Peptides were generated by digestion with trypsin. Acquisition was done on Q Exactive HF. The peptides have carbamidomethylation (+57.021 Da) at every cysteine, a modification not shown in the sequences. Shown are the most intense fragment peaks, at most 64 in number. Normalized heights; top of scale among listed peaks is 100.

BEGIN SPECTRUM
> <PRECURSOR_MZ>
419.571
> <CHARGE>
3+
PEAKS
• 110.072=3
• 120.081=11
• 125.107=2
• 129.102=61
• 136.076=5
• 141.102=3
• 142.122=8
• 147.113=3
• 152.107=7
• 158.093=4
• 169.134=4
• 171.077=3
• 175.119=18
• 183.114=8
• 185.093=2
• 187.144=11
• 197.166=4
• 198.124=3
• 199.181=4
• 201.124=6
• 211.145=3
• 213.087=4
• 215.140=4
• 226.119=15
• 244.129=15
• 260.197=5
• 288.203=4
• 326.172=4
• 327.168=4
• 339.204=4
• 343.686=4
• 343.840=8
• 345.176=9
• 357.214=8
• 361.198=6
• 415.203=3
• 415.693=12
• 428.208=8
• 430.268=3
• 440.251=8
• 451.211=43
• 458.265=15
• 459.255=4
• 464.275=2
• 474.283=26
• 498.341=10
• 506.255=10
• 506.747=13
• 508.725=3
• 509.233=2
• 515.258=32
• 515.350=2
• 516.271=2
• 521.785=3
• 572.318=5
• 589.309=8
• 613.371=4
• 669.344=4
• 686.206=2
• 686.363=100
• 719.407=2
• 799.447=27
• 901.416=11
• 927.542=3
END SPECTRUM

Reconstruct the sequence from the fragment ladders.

The precursor sits at m/z 419.571 with charge 3+, so the neutral mass is 1255.691 Da.

y-ion ladder, read starting at the C-terminus, from H2O plus a proton (19.018):
y1 175.119: +156.101 = R
y2 361.198: +186.079 = W
y3 474.283: +113.085 = L/I
y4 589.309: +115.026 = D
y5 686.363: +97.054 = P
y6 799.447: +113.084 = L/I
y7 927.542: +128.095 = K
Beyond the last y ion, up to the whole peptide (MH+): 329.16 = an unresolved gap

Stepping through the b ions from the N-terminus, beginning from a proton (1.007):
b2 215.140: +214.133 = a gap that may be L/I + T (this step gives no order)
b4 458.265: +243.125 = a gap that may be D + K, or R + S (this step gives no order)

Joining the ladders at b 215.140 and y 927.542: 115.02 = maybe D

Sequence with mass gaps: <gap 214.133><gap 115.02>KLPDLWR. Leu and Ile weigh the same, so both are written L.

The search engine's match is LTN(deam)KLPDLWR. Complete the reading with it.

Gap 214.133 -> LT (214.132)
Gap 115.02 -> N(deam) (115.027)
Its calculated mass is 1255.692 Da, and the precursor gives 1255.691.

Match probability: 99%
Peak annotations: 175.12 (y1) | 361.20 (y2) | 474.28 (y3) | 589.31 (y4) | 686.36 (y5) | 343.69 (y5(2+)) | 799.45 (y6) | 927.54 (y7) | 464.28 (y7(2+)) | 521.79 (y8(2+)) | 572.32 (y9(2+)) | 215.14 (b2) | 458.27 (b4) | 158.09 (y1-NH3) | 669.34 (y5-NH3) | 440.25 (b4-H2O) | 187.14 (a2) | 430.27 (a4) | 326.17 (internal-LPD) | 327.17 (internal-TN(deam)K-H2O) | 345.18 (internal-TN(deam)K) | 357.21 (internal-N(deam)KL)